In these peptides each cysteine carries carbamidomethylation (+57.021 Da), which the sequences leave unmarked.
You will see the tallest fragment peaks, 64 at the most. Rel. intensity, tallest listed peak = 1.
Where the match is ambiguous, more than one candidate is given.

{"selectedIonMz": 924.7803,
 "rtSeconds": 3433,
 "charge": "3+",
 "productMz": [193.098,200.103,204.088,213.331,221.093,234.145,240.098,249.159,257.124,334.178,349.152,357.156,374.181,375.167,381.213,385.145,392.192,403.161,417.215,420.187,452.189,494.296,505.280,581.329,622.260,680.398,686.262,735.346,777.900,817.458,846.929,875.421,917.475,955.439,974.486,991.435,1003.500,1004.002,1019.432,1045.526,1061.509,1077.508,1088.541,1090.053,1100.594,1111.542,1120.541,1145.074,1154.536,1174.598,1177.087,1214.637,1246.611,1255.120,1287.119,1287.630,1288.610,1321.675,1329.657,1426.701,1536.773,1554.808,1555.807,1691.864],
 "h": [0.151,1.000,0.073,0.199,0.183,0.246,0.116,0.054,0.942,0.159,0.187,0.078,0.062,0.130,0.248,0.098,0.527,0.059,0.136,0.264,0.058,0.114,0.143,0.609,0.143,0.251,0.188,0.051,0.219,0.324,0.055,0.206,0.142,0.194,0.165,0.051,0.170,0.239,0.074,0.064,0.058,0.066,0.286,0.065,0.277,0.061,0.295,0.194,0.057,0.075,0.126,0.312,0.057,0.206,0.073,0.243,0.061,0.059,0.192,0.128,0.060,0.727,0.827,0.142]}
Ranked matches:
1. AQGYISM[Oxidation]GDAAHPKDNPWHVSLFSK (99%)
Mods: oxidation on M7
Molecular formula: C124H182N34O37S
Calculated mass: 2771.3126 Da
Backbone bonds with an ion: 17 of 24
Species: Dreissena polymorpha
Residues whose order the peaks leave open: A1-Q2, S6-M7, G8-D9, P13-K14, P17-W18, S24-K25
Ions assigned: 234.145 y2; 381.213 y3; 494.296 y4; 581.329 y5; 680.398 y6; 817.458 y7; 1100.594 y9; 1214.637 y10; 1329.657 y11; 1554.808 y13; 777.900 y13²⁺; 1691.864 y14; 917.475 y16²⁺; 1003.500 y18²⁺; 1120.541 y20²⁺; 1177.087 y21²⁺; 1287.119 y23²⁺; 200.103 b2; 257.124 b3; 420.187 b4; 1111.542 y20-H2O²⁺; 1145.074 y21-CH4SO²⁺; 1255.120 y23-CH4SO²⁺; 240.098 b3-NH3; 403.161 b4-NH3; 392.192 a4; 193.098 internal GY-CO; 221.093 internal GY; 334.178 internal GYI; 349.152 internal QGY; 1004.002 y18²⁺ M+1; 1555.807 y13 M+1

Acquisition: The biological source of the sample is Dreissena polymorpha. The study looks for immune proteins of the zebra mussel Dreissena polymorpha by exposing pooled hemolymph ex vivo for 4 h to the protozoan Cryptosporidium parvum or to RNA poly I:C (a virus mimic), against unexposed controls. Hemocytes and plasma were analysed separately by label-free shotgun proteomics, with five replicates per condition and compartment. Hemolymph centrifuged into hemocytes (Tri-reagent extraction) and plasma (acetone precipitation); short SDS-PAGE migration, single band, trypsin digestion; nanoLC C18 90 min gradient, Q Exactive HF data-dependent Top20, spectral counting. Protein digestion was performed with trypsin. Tandem mass spectra were obtained on Q Exactive HF.